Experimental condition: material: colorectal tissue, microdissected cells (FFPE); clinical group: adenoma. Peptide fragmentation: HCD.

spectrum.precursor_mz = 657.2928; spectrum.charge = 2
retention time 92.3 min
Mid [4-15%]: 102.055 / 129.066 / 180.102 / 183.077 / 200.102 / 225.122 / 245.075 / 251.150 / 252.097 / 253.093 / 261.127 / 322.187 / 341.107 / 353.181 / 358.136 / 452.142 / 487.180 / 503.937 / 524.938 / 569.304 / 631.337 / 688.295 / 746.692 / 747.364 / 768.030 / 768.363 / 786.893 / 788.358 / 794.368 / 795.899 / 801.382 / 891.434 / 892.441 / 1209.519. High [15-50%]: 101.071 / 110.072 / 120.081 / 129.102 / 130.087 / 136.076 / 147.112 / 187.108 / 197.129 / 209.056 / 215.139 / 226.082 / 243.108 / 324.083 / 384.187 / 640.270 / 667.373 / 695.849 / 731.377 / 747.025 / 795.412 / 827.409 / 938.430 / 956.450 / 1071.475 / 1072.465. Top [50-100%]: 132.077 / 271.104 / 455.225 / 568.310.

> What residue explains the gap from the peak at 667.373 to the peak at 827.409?
Delta = 160.036; match: cysteine (C) with carbamidomethylation (residue mass 160.031).

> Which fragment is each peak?
- y2+, 271.10
- y3+, 384.19
- y4+, 455.23
- y5+, 568.31
- y6+, 667.37
- y7+, 827.41
- y8+, 956.45
- y9+, 1071.48
- b2+, 243.11
- b3+, 358.14
- b4+, 487.18
- y2-H2O+, 253.09
- b2-NH3+, 226.08
- b3-NH3+, 341.11
- int DE, 245.08
- int LH, 251.15
- int ALH, 322.19
- imm. Q, 101.07
- imm. E, 102.06
- imm. H, 110.07

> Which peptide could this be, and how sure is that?
#1 NQDEC[Carbamidomethyl]VIALHD | 99%

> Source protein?
Ubiquitin-associated protein 2-like (UBAP2L, Q14157), residues 64 to 74.

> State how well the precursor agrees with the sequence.
With a calculated m/z of 657.2932, the error comes to -0.5 ppm.